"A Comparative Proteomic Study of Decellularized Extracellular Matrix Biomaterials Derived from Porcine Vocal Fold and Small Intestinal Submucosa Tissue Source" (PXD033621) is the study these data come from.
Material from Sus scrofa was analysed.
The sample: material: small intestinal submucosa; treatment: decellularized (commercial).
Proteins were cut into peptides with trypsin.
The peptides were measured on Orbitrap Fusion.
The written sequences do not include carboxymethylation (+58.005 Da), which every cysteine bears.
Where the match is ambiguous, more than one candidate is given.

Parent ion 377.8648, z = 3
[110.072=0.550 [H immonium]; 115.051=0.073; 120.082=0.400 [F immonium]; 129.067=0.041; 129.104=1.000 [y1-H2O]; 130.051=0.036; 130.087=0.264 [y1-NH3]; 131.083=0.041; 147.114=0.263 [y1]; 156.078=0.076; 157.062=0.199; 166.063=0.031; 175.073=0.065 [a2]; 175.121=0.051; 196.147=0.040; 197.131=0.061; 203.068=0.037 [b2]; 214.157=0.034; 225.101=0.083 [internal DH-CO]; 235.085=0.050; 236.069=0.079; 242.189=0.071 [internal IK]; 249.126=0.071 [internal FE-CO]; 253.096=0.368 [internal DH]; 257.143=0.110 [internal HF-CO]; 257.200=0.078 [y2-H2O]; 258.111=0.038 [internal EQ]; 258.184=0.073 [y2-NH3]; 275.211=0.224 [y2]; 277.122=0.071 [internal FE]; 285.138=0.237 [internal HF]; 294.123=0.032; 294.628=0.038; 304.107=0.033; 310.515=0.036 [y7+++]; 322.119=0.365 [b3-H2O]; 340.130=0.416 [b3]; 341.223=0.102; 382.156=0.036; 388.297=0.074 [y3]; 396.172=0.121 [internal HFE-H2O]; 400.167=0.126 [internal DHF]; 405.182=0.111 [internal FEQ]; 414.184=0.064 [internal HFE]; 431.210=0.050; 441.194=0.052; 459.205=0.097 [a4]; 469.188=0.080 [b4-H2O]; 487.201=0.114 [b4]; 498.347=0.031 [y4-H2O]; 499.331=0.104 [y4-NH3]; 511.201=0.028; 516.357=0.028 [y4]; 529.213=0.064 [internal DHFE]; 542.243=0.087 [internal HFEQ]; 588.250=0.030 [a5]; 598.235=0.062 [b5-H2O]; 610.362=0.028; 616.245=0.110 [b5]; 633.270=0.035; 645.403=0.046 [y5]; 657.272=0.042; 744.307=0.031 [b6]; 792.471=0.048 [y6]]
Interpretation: SDHFEQIKK - 99%
Modified residues: none
Molecular formula: C50H78N14O16
Calculated monoisotopic mass: 1130.5720 Da
Matched intensity: 83%
Bonds covered: 7 of 8
Residues the ladder does not order: S1-D2